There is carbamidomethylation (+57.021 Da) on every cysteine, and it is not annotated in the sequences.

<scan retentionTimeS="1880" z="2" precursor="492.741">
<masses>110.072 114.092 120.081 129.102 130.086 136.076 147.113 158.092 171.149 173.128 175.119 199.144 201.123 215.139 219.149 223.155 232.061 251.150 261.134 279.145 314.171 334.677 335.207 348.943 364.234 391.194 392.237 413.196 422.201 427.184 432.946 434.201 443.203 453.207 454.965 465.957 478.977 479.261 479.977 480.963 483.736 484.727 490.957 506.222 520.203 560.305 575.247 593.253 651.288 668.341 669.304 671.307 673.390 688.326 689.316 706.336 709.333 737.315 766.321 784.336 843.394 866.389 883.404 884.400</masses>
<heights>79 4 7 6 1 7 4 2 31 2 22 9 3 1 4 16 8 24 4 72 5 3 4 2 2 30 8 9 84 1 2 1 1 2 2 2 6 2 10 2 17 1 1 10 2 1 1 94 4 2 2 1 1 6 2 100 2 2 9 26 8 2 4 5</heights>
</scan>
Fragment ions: 175.119 y1+, 391.194 y3+, 506.222 y4+, 593.253 y5+, 706.336 y6+, 843.394 y7+, 422.201 y7++, 279.145 b2+, 479.261 b4+, 158.092 y1-NH3+, 575.247 y5-H2O+, 688.326 y6-H2O+, 689.316 y6-NH3+, 413.196 y7-H2O++, 261.134 b2-H2O+, 114.092 a1+, 251.150 a2+, 364.234 a3+, 483.736 precursor-H2O++, 173.128 int. LS-CO, 201.123 int. LS, 453.207 int. HLSD, 110.072 immonium H
Possible peptides:
1. (+42.01)-VHLSDSER [0.99]
Chemical formula: C40H65N13O16
Matched intensity: 74%
From protein: Syndecan-2 (SDC2, P34741)
Residues whose order the peaks leave open: S6-E7

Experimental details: The biological material was derived from Homo sapiens. Protease: trypsin. Fragmentation = HCD.